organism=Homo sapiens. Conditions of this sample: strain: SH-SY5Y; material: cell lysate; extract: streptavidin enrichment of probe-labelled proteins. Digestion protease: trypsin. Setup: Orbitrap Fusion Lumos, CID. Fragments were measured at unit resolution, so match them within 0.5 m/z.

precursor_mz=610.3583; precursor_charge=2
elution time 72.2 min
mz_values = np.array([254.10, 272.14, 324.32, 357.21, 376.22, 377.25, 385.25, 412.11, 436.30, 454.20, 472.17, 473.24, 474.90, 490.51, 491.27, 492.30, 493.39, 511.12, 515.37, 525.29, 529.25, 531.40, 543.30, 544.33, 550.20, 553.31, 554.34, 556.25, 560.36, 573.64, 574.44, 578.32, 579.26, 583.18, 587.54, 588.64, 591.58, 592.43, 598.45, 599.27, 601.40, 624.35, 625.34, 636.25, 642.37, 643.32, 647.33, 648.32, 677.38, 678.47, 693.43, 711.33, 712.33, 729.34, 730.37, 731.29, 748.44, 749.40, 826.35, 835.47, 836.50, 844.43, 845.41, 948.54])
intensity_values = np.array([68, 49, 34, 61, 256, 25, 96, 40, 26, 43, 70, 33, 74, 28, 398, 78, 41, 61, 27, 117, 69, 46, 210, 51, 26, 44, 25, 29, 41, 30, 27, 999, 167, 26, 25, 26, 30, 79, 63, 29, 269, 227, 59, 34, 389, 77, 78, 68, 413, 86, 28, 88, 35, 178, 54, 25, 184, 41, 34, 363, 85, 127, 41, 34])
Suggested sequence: ASLISAVSDK[+229.1629] [0.99]
Mods: a TMT 6/10/11-plex tag on K10 | Monoisotopic mass: 1218.7023 Da | Precursor mass error: -0.2 ppm | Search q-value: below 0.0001 | Organism: Homo sapiens
Ion assignments: {"376.22": "y_1", "491.27": "y_2", "578.32": "y_3", "677.38": "y_4", "748.44": "y_5", "835.47": "y_6", "948.54": "y_7", "272.14": "b_3", "385.25": "b_4", "472.17": "b_5", "543.30": "b_6", "642.37": "b_7", "729.34": "b_8", "844.43": "b_9", "560.36": "y_3-H2O", "254.10": "b_3-H2O", "454.20": "b_5-H2O", "525.29": "b_6-H2O", "624.35": "b_7-H2O", "711.33": "b_8-H2O", "826.35": "b_9-H2O", "357.21": "a_4", "601.40": "p-H2O^2", "377.25": "y_1+i", "492.30": "y_2+i", "544.33": "b_6+i", "579.26": "y_3+i", "625.34": "b_7-H2O+i", "643.32": "b_7+i", "678.47": "y_4+i", "712.33": "b_8-H2O+i", "749.40": "y_5+i", "836.50": "y_6+i", "845.41": "b_9+i"}